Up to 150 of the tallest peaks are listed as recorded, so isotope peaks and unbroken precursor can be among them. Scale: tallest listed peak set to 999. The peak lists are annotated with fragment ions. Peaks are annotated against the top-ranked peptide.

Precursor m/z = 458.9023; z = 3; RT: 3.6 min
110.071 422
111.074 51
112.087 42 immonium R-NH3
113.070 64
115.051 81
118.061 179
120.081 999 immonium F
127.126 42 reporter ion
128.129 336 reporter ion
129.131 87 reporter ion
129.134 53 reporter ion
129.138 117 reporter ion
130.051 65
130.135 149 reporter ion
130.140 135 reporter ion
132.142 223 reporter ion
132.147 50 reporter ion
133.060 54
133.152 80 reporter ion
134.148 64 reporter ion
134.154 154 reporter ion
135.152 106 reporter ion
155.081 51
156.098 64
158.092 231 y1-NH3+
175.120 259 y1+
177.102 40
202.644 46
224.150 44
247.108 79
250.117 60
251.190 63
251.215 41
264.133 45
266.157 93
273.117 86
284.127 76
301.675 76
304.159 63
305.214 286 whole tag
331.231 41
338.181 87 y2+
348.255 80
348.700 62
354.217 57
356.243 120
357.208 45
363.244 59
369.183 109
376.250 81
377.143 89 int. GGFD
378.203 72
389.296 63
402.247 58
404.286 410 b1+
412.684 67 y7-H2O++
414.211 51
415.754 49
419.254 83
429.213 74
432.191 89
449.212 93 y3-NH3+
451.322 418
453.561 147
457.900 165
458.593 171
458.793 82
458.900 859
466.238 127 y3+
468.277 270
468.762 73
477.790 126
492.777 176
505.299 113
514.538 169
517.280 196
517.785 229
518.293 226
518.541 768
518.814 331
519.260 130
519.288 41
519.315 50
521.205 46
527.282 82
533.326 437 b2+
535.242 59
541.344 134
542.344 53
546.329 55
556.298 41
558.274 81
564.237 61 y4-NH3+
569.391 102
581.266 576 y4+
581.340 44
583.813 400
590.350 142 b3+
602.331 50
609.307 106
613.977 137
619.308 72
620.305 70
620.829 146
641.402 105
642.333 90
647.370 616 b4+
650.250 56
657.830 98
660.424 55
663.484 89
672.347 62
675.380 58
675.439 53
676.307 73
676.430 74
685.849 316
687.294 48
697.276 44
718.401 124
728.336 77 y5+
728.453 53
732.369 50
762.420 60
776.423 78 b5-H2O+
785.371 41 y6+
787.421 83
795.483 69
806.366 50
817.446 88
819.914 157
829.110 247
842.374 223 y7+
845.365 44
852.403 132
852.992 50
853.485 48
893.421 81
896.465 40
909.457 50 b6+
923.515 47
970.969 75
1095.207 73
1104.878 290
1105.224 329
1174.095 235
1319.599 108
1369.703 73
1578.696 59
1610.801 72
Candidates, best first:
1. [+304.2071]-VEGGFDQYR, probability 99%
Mods: a TMTpro tag on the N-terminus
Molecular formula: C55[13C]7H92N14[15N]2O19
Calculated monoisotopic mass: 1373.6900 Da
Precursor mass error: -3.6 ppm
Matched intensity: 33%
Bond coverage: 8 of 8
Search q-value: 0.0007
Species: Homo sapiens
Order not fixed by the main ion series: none

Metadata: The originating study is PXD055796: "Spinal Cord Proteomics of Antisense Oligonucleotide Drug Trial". Taxonomy: Homo sapiens. Experimental condition: run type: fraction series; material: spinal cord tissue; extract: high-pH reversed-phase peptide fraction; fraction: 54. The protease here was trypsin. The peptide ions were fragmented by HCD; the mass spectrometer was Orbitrap Astral.